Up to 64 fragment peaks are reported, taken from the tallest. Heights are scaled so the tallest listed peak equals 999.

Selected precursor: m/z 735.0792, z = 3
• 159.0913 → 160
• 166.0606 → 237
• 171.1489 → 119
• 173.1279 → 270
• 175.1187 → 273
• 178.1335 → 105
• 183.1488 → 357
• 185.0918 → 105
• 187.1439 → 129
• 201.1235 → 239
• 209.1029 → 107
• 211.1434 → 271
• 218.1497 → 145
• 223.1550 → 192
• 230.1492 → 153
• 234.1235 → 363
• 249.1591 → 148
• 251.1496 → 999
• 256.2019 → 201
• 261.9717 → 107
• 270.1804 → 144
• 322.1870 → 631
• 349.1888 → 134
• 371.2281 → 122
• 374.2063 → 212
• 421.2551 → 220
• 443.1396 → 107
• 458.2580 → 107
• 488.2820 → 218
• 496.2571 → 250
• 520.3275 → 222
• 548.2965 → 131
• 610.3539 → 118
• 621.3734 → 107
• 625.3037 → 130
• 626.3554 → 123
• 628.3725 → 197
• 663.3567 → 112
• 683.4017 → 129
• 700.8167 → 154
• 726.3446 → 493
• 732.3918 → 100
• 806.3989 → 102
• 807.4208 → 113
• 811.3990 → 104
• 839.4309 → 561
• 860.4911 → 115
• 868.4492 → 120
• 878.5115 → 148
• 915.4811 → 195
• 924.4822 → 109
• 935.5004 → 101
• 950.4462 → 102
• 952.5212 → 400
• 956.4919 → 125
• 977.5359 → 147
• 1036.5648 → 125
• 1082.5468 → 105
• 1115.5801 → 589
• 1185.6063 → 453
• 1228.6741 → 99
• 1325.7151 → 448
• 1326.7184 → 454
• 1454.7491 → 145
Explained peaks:
- 218.15: y2
- 349.19: y3
- 496.26: y4
- 625.30: y5
- 726.34: y6
- 839.43: y7
- 952.52: y8
- 1115.58: y9
- 1228.67: y10
- 1325.72: y11
- 663.36: y11++
- 1454.75: y12
- 251.15: b2
- 322.19: b3
- 421.26: b4
- 520.33: b5
- 621.37: b6
- 878.51: b8
- 488.28: b9++
- 626.36: b11++
- 201.12: y2-NH3
- 935.50: y8-NH3
- 1036.56: y18-H2O++
- 860.49: b8-H2O
- 223.16: a2
- 183.15: internal-PI-CO
- 209.10: internal-HA
- 211.14: internal-PI
- 230.15: internal-TK
- 270.18: internal-AVV
- 371.23: internal-AVVT
- 374.21: internal-PIY
- 458.26: internal-VTKE
- 1326.72: y11 M+1
Possible sequences:
  LHAVVTKEPIYIITEFMAK: 99%
Modified residues: none | Monoisotopic mass: 2202.2122 Da | Precursor mass error: +1.6 ppm | Intensity explained: 65% | Organism: Homo sapiens | Neutral mass: 2202.216 Da | Residues the ladder does not order: L1-H2, A18-K19

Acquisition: Sample species: Homo sapiens. The study asks which proteins human primary monocyte-derived macrophages secrete in extracellular vesicles during influenza A virus infection. Vesicles were isolated from macrophage culture supernatants and analysed by LC-MS/MS. Sample details: material: extracellular vesicles from monocyte-derived macrophages. Protease: trypsin. MS/MS fragmentation: HCD.